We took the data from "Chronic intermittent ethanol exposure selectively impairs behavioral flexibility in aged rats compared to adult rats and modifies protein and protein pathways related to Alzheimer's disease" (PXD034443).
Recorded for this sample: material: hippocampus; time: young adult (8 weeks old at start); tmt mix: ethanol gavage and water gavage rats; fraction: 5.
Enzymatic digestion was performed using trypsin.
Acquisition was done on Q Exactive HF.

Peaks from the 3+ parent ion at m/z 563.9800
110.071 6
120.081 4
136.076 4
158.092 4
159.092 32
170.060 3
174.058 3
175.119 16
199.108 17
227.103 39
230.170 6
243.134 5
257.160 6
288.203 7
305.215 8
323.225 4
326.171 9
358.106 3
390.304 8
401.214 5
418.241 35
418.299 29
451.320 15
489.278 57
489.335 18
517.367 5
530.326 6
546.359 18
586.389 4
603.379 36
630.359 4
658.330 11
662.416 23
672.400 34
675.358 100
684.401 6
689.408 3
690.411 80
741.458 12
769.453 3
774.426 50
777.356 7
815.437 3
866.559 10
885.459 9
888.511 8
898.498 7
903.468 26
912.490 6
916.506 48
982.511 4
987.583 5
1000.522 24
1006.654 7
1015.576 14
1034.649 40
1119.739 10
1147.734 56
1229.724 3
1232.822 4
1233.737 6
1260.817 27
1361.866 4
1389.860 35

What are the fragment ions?
175.119 y1
418.241 y4
489.278 y5
675.358 y6
774.426 y7
903.468 y8
1000.522 y9
418.299 b1
489.335 b2
546.359 b3
603.379 b4
690.411 b5
916.506 b7
1015.576 b8
158.092 y1-NH3
257.160 y2-NH3
401.214 y4-NH3
658.330 y6-NH3
885.459 y8-H2O
982.511 y9-H2O
672.400 b5-H2O
769.453 b6-H2O
898.498 b7-H2O
390.304 a1
662.416 a5
888.511 a7
987.583 a8
199.108 internal-PE-CO
227.103 internal-PE
326.171 internal-PEV
159.092 imm. W
305.215 tag ion

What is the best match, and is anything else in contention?
[TMTpro]-LAGGSPEVWAGSVR
Probability correct: 99%

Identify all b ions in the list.
b1, b2, b3, b4, b5, b7 and b8.

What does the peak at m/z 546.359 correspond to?
The peak at m/z 546.359 is the ion b3, which here means the first 3 residues (LAG), charge 1+.